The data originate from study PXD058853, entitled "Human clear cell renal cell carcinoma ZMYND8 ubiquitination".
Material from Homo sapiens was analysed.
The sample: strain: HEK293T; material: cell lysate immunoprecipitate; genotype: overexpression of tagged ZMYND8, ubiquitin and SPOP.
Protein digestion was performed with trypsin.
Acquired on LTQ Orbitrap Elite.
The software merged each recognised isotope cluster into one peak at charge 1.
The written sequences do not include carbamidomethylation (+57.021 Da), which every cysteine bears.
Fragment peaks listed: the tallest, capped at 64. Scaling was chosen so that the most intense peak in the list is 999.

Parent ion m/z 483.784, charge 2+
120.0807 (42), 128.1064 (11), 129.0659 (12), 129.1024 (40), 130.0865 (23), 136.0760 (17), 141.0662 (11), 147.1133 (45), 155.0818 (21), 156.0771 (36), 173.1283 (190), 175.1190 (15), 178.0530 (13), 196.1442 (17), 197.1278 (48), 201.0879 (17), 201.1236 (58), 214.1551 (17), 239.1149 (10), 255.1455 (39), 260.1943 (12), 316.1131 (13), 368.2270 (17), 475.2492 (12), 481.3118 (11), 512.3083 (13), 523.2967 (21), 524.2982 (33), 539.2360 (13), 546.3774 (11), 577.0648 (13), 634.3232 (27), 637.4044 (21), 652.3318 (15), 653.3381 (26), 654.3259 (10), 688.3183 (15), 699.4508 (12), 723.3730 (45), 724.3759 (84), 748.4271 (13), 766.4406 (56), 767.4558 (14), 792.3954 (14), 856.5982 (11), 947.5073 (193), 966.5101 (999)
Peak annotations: [(156.08, "y1 +H"), (255.15, "y2 +V"), (368.23, "y3 +I"), (481.31, "y4 +L"), (637.40, "y6 +GV"), (766.44, "y7 +E"), (201.12, "b2 +TV"), (173.13, "a2")]
Best match: TVEGVLIVH [90%]
Modifications: none; Calculated mass: 965.5546 Da; Explained intensity: 18%; From protein: Cleavage and polyadenylation specificity factor subunit 5 (NUDT21, O43809); Organism: Homo sapiens; Measured neutral mass: 965.553 Da